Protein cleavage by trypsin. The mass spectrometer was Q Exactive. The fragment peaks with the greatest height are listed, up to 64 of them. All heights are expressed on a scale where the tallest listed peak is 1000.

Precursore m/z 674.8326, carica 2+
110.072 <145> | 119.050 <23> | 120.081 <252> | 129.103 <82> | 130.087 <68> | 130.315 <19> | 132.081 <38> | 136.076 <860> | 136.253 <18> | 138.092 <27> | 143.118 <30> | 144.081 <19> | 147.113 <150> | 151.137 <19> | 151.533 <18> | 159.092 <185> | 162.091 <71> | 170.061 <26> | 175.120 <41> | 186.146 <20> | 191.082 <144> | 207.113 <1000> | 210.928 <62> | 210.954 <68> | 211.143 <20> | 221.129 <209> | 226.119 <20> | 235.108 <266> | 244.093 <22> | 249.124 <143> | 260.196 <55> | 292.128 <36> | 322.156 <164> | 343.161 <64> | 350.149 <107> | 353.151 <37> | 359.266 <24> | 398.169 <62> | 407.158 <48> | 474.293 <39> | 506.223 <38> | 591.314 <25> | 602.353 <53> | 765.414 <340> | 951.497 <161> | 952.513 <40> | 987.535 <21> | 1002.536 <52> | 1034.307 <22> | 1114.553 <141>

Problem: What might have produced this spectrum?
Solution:
#1 SFYWYQDVIK (very strong, 99%)

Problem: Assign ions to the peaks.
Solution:
147.113	y1+
260.196	y2+
359.266	y3+
474.293	y4+
602.353	y5+
765.414	y6+
951.497	y7+
1114.553	y8+
235.108	b2+
398.169	b3+
129.103	y1-H2O+
130.087	y1-NH3+
207.113	a2+
244.093	internal QD
292.128	internal YQ
322.156	internal YW-CO
343.161	internal QDV
350.149	internal YW
407.158	internal YQD
506.223	internal YQDV
120.081	imm(F)
136.076	imm(Y)
159.092	imm(W)